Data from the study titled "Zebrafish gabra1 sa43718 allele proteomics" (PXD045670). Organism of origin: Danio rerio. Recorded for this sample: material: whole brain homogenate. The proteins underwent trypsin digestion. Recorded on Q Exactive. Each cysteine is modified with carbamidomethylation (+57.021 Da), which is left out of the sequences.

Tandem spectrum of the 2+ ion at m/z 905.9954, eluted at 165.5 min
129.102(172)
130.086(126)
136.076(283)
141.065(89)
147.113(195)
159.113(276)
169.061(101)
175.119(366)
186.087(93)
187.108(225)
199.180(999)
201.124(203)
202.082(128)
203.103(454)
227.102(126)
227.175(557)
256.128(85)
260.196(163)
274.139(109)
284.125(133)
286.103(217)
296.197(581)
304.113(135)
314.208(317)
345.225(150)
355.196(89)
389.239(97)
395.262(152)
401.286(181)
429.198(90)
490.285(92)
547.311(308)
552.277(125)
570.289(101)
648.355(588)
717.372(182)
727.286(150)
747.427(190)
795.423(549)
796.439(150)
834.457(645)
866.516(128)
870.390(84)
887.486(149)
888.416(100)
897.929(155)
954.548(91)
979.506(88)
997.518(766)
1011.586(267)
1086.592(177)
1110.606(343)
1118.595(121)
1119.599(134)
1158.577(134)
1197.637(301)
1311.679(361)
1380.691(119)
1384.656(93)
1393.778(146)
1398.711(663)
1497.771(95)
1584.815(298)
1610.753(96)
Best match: LISVSNSLYSVTGTEIK, almost certain, 99%
Monoisotopic mass: 1809.9724 Da | Intensity explained: 64% | Bonds covered: 15 of 16 | Protein: Apolipoprotein Bb, tandem duplicate 1 isoform X1 (apobb.1, A0A8M2B7H0) | Residues: 904-920 | Order not fixed by the main ion series: none
Peak identities: 147.113 = y1 | 260.196 = y2 | 389.239 = y3 | 490.285 = y4 | 547.311 = y5 | 648.355 = y6 | 747.427 = y7 | 834.457 = y8 | 997.518 = y9 | 1110.606 = y10 | 1197.637 = y11 | 1311.679 = y12 | 1398.711 = y13 | 1497.771 = y14 | 1584.815 = y15 | 227.175 = b2 | 314.208 = b3 | 129.102 = y1-H2O | 130.086 = y1-NH3 | 979.506 = y9-H2O | 1380.691 = y13-H2O | 296.197 = b3-H2O | 395.262 = b4-H2O | 199.180 = a2 | 159.113 = internal SV-CO | 187.108 = internal SV | 201.124 = internal IS | 202.082 = internal SN | 256.128 = internal SVS-H2O | 274.139 = internal SVS | 136.076 = imm. Y